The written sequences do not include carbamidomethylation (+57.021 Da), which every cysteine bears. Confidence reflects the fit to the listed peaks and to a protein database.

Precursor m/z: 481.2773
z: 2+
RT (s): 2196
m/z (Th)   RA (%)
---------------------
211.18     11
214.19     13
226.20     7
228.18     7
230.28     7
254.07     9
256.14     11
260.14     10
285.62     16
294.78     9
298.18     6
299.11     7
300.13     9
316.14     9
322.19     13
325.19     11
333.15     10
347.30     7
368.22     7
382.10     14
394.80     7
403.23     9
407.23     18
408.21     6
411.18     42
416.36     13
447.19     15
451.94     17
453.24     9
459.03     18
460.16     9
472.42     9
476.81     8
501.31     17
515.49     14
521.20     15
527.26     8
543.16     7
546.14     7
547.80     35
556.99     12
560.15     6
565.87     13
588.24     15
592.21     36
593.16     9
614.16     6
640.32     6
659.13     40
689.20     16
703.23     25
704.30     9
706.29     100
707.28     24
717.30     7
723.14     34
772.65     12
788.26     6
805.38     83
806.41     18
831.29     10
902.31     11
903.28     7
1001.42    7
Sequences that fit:
#1 GVVNANFLK, probability 99%
Mods: none; Formula: C44H72N12O12; Mass error: +0.8 ppm; Organism: Bacillus subtilis; Neutral mass: 960.540 Da
Ions assigned: 260.14 = y2, 407.23 = y3, 521.20 = y4, 592.21 = y5, 706.29 = y6, 805.38 = y7, 403.23 = y7(2+), 256.14 = b3, 788.26 = y7-17, 228.18 = a3, 527.26 = a6, 472.42 = precursor-18(2+), 408.21 = y3 M+1, 593.16 = y5 M+1, 707.28 = y6 M+1, 806.41 = y7 M+1

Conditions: Taxon: Bacillus subtilis subsp. subtilis NCIB 3610 = ATCC 6051 = DSM 10. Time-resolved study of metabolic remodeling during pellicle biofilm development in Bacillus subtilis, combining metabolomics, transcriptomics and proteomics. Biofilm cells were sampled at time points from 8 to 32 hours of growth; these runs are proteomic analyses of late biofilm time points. Protease used: trypsin. Fragmentation technique: HCD. Fragment m/z values are accurate only to about 0.5.